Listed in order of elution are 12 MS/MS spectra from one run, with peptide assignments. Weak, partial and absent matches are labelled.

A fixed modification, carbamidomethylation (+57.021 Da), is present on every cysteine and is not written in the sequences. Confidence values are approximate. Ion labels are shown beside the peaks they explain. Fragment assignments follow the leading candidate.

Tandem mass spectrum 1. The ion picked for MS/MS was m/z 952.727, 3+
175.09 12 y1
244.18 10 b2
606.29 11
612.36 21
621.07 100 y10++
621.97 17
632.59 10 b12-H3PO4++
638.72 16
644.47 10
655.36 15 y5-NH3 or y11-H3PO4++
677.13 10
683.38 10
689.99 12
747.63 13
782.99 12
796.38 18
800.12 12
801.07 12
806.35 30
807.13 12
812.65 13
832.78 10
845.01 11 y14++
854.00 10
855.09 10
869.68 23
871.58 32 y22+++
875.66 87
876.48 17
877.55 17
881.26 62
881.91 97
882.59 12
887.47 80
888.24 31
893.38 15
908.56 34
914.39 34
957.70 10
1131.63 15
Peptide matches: {"QDAS(+79.97)PDDDRSGHSS(+79.97)PREEGQQQIR as its M+1 isotope": "about even, 40%"}

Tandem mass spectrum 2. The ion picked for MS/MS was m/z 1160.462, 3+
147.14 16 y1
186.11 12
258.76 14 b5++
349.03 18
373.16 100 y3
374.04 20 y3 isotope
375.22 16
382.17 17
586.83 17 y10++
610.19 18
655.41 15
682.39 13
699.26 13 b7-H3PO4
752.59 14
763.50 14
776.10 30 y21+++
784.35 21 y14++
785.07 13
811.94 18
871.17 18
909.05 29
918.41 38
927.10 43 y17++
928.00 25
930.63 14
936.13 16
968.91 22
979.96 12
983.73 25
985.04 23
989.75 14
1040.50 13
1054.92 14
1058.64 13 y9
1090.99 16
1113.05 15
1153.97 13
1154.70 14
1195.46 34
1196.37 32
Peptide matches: {"ADDDVS(+79.97)NNDEEVEN(+0.98)GLDHGNSNDRNNADPEK": "about even, 60%", "ADDDVS(+79.97)NN(+0.98)DEEVENGLDHGNSNDRNNADPEK": "less likely, 5%", "ADDDVS(+79.97)N(+0.98)NDEEVENGLDHGNSNDRNNADPEK": "less likely, 5%"}

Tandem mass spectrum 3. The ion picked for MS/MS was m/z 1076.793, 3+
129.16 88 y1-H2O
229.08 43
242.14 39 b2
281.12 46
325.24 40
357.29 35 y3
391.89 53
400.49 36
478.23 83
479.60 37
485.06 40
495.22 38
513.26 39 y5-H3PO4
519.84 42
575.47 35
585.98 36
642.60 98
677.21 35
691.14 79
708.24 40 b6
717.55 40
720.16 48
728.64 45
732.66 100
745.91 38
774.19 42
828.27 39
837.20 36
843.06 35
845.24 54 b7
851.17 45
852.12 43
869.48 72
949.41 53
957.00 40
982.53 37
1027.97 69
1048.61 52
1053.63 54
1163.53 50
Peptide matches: {"QLAHEEHINNDGDNDDENSNNIES(+79.97)SPLK": "highly likely, 90%"}

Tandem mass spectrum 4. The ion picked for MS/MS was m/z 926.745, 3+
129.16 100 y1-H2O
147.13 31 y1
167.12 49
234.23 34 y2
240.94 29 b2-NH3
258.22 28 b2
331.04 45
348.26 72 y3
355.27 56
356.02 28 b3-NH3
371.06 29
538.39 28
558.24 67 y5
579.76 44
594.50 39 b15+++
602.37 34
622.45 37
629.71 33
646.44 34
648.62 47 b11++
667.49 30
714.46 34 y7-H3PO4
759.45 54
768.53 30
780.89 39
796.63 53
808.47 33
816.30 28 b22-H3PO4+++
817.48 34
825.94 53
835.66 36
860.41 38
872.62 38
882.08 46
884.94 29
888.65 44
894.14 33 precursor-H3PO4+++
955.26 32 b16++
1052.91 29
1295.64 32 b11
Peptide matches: {"QEDSFTSRNDDLDKEQGSS(+79.97)PLNSK as its M+1 isotope": "more likely than not, 70%", "QEDSFTSRNDDLDKEQGS(+79.97)SPLNSK as its M+1 isotope": "less likely, 10%", "QEDS(+79.97)FTSRNDDLDKEQGSSPLNSK as its M+1 isotope": "less likely, 5%"}
Localization is not certain.

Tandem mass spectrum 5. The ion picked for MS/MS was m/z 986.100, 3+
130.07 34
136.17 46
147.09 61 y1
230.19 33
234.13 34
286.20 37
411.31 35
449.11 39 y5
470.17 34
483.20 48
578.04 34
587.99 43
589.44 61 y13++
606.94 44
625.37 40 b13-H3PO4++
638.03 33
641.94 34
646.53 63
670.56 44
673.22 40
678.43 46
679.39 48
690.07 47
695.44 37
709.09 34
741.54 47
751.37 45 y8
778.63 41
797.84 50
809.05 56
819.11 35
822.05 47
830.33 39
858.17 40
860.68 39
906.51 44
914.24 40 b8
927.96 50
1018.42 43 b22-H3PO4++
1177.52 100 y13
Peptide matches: {"RT(+79.97)SSASLMGSSSDGSVSTPGSNASNTTSGGK as its M+1 isotope": "less likely, 15%", "RTSSAS(+79.97)LMGSSSDGSVSTPGSNASNTTSGGK as its M+1 isotope": "less likely, 15%", "RTSS(+79.97)ASLMGSSSDGSVSTPGSNASNTTSGGK as its M+1 isotope": "less likely, 10%", "RTS(+79.97)SASLMGSSSDGSVSTPGSNASNTTSGGK as its M+1 isotope": "less likely, 10%"}
Localization is not certain.

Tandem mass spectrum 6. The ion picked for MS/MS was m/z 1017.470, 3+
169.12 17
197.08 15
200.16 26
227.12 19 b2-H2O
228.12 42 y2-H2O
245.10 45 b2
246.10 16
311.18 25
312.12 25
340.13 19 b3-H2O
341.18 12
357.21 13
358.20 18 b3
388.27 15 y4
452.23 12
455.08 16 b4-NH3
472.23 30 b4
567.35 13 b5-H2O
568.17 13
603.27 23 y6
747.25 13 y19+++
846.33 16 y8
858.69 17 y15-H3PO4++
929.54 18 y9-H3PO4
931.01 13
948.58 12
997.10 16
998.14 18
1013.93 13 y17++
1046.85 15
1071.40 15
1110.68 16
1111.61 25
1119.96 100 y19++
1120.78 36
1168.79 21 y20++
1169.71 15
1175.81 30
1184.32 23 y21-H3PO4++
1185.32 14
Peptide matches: {"EDINIEPVNPDEDEREKT(+79.97)QDNTAAVK as its M+1 isotope": "highly likely, 90%", "EDINIEPVNPDEDEREKTQDNT(+79.97)AAVK as its M+1 isotope": "less likely, 5%"}
Localization is not certain.

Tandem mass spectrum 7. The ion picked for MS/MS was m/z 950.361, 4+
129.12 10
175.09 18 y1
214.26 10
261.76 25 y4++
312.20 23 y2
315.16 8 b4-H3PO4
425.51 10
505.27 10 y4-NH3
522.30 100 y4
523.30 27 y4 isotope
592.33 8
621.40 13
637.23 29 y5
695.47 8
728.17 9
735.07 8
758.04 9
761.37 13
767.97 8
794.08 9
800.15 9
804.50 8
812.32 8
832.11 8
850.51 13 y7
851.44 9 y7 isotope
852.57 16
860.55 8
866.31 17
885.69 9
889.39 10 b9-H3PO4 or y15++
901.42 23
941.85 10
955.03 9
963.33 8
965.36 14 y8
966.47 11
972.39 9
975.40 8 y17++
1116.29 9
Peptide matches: {"SGS(+79.97)TTDDDKGSDKEDVMGDGS(+79.97)NDDDEDNVDPLHR as its M+1 isotope": "less likely, 25%", "S(+79.97)GSTTDDDKGSDKEDVMGDGS(+79.97)NDDDEDNVDPLHR as its M+1 isotope": "less likely, 20%", "SGSTTDDDKGS(+79.97)DKEDVMGDGS(+79.97)NDDDEDNVDPLHR as its M+1 isotope": "less likely, 15%", "SGSTT(+79.97)DDDKGSDKEDVMGDGS(+79.97)NDDDEDNVDPLHR as its M+1 isotope": "less likely, 10%"}
Localization is not certain.

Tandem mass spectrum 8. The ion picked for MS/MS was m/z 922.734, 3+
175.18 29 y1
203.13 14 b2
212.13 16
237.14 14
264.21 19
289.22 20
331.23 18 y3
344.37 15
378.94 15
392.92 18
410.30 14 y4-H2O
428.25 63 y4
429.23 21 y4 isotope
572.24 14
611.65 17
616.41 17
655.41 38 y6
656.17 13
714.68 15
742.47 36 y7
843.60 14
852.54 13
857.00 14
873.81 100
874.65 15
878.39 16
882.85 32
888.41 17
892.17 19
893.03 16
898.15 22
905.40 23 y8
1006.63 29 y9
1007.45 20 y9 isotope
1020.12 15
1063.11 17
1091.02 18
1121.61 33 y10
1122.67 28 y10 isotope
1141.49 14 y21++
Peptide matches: {"SDS(+79.97)NSASSNREQDSVDTYSNIPVGR as its M+1 isotope": "about even, 40%", "SDSNS(+79.97)ASSNREQDSVDTYSNIPVGR as its M+1 isotope": "less likely, 15%", "S(+79.97)DSNSASSNREQDSVDTYSNIPVGR as its M+1 isotope": "less likely, 15%", "SDSNSASSNREQDS(+79.97)VDTYSNIPVGR as its M+1 isotope": "less likely, 5%"}
Localization is not certain.

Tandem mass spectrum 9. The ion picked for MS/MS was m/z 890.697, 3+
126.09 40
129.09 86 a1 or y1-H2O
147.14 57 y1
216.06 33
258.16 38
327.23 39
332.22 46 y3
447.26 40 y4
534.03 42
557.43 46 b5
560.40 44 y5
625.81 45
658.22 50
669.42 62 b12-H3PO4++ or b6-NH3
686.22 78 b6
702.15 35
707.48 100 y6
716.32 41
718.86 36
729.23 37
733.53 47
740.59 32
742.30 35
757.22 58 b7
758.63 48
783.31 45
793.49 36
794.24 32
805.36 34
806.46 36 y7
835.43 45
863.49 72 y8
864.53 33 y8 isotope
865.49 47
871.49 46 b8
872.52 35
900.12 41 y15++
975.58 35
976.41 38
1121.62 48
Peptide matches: {"RGQTNEANS(+79.97)DS(+79.97)DNEQGVFLDGQK as its M+1 isotope": "almost certain, 98%"}

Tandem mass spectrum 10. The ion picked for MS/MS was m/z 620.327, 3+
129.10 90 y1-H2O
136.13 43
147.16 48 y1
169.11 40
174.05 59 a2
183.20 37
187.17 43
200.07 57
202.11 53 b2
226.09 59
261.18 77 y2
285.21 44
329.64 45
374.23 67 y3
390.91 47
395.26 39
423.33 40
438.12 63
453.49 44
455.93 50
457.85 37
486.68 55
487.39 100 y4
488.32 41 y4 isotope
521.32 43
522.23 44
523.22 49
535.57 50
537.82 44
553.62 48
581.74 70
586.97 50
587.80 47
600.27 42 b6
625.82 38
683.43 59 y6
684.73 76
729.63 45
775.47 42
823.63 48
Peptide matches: {"NSTPLSSHLAS(+79.97)PVILNK as its M+1 isotope": "more likely than not, 75%"}

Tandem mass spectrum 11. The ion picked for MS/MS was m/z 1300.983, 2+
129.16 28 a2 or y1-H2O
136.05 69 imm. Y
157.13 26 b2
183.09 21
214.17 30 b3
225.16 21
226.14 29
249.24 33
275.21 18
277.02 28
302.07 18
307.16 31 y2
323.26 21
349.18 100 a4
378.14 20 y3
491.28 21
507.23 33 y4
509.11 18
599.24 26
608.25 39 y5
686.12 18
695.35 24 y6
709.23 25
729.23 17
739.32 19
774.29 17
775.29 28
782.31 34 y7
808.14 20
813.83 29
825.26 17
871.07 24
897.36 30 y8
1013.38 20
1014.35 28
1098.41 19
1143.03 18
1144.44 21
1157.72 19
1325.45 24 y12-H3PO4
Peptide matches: {"GVGYIY(+79.97)ESEVS(+79.97)DDEDSSTEACK as its M+1 isotope": "about even, 40%", "GVGYIYES(+79.97)EVS(+79.97)DDEDSSTEACK as its M+1 isotope": "less likely, 30%", "GVGY(+79.97)IYESEVS(+79.97)DDEDSSTEACK as its M+1 isotope": "less likely, 10%", "GVGYIY(+79.97)ES(+79.97)EVSDDEDSSTEACK as its M+1 isotope": "less likely, 5%"}
Localization is not certain.

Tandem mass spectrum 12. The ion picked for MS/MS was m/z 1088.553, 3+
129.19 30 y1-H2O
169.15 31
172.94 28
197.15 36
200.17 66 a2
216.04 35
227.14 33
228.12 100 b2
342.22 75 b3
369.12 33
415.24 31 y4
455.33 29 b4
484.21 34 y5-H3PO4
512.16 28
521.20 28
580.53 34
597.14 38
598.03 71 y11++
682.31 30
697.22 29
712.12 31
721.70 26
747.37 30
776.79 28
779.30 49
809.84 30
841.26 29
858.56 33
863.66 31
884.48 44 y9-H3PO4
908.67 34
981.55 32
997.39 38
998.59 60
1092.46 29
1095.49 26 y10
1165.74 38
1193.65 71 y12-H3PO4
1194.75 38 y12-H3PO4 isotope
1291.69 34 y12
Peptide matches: {"NLNITSEAEIKNEDVTAEPVLSTVLS(+79.97)PNGK as its M+1 isotope": "highly likely, 90%"}

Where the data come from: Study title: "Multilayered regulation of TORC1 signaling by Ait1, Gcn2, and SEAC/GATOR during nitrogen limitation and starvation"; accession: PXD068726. Species: Saccharomyces cerevisiae. The protease used was trypsin. Spectra from Orbitrap Fusion Lumos. Fragment tolerance: 0.5 m/z.